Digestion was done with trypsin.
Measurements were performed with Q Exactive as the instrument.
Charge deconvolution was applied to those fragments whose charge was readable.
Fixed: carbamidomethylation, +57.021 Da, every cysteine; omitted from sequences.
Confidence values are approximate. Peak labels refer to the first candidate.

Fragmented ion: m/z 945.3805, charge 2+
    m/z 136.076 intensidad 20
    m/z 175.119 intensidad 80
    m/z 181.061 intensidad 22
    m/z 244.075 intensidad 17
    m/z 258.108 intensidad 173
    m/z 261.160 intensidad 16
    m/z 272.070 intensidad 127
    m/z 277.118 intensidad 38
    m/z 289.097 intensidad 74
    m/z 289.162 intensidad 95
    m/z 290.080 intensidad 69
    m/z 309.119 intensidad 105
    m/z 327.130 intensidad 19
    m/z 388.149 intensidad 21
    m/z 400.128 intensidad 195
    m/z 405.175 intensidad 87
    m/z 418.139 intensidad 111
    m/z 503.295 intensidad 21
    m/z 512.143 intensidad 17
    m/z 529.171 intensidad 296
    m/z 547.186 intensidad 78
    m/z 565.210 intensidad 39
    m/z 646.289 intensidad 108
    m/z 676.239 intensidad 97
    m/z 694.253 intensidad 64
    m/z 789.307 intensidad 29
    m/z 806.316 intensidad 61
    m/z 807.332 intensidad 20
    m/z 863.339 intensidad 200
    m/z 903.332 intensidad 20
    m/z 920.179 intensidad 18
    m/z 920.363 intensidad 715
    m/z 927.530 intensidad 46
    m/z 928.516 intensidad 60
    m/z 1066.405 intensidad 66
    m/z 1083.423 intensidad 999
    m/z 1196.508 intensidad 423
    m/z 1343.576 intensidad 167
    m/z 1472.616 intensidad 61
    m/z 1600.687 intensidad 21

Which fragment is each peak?
175.119  y1
289.162  y2
646.289  y6
806.316  y7
863.339  y8
920.363  y9
1083.423  y10
1196.508  y11
1343.576  y12
1472.616  y13
1600.687  y14
290.080  b2
418.139  b3
547.186  b4
694.253  b5
807.332  b6
903.332  y9-17
1066.405  y10-17
272.070  b2-18
400.128  b3-18
529.171  b4-18
676.239  b5-18
258.108  internal QE
261.160  internal FI
277.118  internal EF
289.097  internal CQ
405.175  internal QEF
565.210  internal CQEF
136.076  imm Y

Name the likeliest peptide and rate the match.
  ECQEFIYGGCGGNENR 99%

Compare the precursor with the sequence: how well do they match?
We calculate m/z 945.3807, so the error is -0.2 ppm.